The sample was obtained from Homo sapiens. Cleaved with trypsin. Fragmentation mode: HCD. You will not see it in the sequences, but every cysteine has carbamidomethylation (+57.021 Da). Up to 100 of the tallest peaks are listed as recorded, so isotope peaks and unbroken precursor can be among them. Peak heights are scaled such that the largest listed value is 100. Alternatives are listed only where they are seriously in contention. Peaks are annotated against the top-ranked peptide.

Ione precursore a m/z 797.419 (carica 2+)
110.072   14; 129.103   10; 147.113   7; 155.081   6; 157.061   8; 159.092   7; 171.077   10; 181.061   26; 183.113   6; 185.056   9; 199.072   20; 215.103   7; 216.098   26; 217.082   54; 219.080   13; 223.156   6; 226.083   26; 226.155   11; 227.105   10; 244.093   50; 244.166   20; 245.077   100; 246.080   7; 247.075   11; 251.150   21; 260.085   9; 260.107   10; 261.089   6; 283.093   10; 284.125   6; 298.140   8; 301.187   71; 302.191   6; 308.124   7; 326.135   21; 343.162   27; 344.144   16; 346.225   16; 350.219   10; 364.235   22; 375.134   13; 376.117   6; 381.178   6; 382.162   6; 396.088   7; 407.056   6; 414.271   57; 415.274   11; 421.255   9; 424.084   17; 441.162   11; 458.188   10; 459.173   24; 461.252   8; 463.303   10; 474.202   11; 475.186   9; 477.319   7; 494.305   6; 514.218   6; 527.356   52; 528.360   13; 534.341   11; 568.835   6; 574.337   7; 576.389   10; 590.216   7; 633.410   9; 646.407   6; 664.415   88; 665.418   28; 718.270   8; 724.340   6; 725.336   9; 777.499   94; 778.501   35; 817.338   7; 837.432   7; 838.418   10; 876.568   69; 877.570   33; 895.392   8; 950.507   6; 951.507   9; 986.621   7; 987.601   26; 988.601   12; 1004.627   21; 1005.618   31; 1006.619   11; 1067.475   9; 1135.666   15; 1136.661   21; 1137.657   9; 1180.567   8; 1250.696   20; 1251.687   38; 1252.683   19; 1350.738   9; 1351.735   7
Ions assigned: 147.113: y(1) +K, 244.166: y(2) +P, 301.187: y(3) +G, 414.271: y(4) +L, 527.356: y(5) +L, 664.415: y(6) +H, 777.499: y(7) +L, 876.568: y(8) +V, 1004.627: y(9) +Q, 1135.666: y(10) +M, 1250.696: y(11) +D, 245.077: b(2) +N[+0.9840]E, 344.144: b(3) +V, 459.173: b(4) +D, 590.216: b(5) +M, 718.270: b(6) +Q, 817.338: b(7) +V, 1067.475: b(9) +LH, 1180.567: b(10) +L, 129.103: y(1)-H2O, 226.155: y(2)-H2O, 987.601: y(9)-NH3, 494.305: y(9)-NH3²⁺, 326.135: b(3)-H2O, 441.162: b(4)-H2O, 217.082: a(2), 155.081: internal GP, 215.103: internal VD, 219.080: internal DM-CO, 223.156: internal LH-CO, 247.075: internal DM, 251.150: internal LH, 260.107: internal MQ, 350.219: internal VLH, 364.235: internal LHL, 375.134: internal DMQ, 421.255: internal HLLG, 463.303: internal VLHL, 474.202: internal VDMQ, 475.186: internal EVDM, 477.319: internal LHLL, 110.072: Imm-H, 246.080: b(2) isotope, 302.191: y(3) isotope, 415.274: y(4) isotope, 528.360: y(5) isotope, 665.418: y(6) isotope, 778.501: y(7) isotope, 877.570: y(8) isotope, 988.601: y(9)-NH3 isotope
First choice: N[+0.9840]EVDMQVLHLLGPK 80%; else NEVDMQ[+0.9840]VLHLLGPK 15%
Source protein: Glutamine--tRNA ligase (QARS1, P47897)